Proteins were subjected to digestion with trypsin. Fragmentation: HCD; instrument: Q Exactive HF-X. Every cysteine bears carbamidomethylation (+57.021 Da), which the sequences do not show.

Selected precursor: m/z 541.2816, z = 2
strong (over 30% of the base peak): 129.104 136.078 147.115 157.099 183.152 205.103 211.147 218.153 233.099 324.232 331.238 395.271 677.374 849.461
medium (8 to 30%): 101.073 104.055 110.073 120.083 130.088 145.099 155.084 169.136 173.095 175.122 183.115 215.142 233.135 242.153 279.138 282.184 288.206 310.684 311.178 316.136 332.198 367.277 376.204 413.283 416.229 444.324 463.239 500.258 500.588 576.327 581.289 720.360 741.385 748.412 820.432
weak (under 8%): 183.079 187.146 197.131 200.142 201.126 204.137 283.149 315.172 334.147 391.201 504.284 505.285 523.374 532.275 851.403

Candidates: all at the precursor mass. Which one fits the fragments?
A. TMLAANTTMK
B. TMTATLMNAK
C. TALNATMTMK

B.

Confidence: 0.99
Assigned peaks: 205.103 -> a2, 849.461 -> y8, 129.104 -> y1-H2O, 233.099 -> b2, 218.153 -> y2, 147.115 -> y1, 677.374 -> y6, 748.412 -> y7, 463.239 -> y4, 332.198 -> y3, 576.327 -> y5, 104.055 -> immonium M, 130.088 -> y1-NH3, 316.136 -> b3-H2O, 416.229 -> y8-H2O++, 201.126 -> y2-NH3, 334.147 -> b3, 532.275 -> parent-H2O++, 200.142 -> y2-H2O, 315.172 -> y3-NH3